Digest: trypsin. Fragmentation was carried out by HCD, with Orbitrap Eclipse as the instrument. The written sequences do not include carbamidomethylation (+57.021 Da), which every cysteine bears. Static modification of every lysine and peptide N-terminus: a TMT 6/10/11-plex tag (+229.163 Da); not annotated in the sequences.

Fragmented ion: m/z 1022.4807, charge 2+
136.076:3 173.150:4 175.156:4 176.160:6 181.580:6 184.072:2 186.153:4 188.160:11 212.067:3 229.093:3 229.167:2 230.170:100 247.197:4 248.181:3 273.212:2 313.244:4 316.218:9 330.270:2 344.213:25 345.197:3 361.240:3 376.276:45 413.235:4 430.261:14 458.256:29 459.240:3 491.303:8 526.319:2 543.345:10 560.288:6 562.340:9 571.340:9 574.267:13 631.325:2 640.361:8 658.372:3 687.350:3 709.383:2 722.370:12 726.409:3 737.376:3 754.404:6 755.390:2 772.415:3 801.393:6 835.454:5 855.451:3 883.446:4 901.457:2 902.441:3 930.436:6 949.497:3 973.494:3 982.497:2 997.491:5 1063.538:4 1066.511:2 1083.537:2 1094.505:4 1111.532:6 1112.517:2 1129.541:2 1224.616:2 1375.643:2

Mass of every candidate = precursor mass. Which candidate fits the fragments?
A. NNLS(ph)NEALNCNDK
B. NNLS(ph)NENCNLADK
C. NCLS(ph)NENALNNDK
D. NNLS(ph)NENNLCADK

Option D. b and y ions matched: 6 for A, 8 for B, 3 for C and 10 for D.

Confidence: very high
Interpreted peaks: int NN (229.093), whole tag (230.170), a1 (316.218), b1 (344.213), y1 (376.276), a2 (430.261), b2 (458.256), y2 (491.303), a3 (543.345), y3 (562.340), b3 (571.340), b4-H3PO4 (640.361), y4 (722.370), b5-H3PO4 (754.404), y5 (835.454), b6-H3PO4 (883.446), y6 (949.497), parent-H3PO4 2+ (973.494), b7-H3PO4 (997.491), y7 (1063.538), b8-H3PO4 (1111.532), b9-H3PO4 (1224.616), y10-H3PO4 (1375.643)